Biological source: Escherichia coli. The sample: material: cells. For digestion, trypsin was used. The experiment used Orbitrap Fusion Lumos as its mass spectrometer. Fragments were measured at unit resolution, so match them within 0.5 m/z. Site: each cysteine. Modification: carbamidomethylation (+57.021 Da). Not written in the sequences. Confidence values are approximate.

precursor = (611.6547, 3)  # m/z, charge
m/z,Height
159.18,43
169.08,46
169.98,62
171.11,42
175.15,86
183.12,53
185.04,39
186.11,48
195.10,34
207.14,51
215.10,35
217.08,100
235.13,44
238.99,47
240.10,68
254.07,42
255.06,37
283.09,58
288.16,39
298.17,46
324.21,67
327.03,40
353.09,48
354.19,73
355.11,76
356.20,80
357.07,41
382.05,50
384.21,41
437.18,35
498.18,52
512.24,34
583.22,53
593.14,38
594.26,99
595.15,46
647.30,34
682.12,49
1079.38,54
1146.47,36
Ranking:
  FSAPANVVSSILNDDRK - fairly confident, 90%
Modifications: none
Molecular formula: C79H129N23O27
Calculated mass: 1831.9428 Da
Share of listed intensity explained: 13%
From protein: Fatty acid oxidation complex subunit alpha (fadJ, Q8XCP2)
Protein's organism: Escherichia coli
Neutral mass: 1831.942 Da
Order taken from the database: F1-S2, A3-V7, V8-L12, N13-K17
Peak assignments:
| m/z | ion |
|---|---|
| 647.30 | y5 |
| 1146.47 | y10 |
| 235.13 | b2 |
| 594.26 | b12^2+ |
| 207.14 | a2 |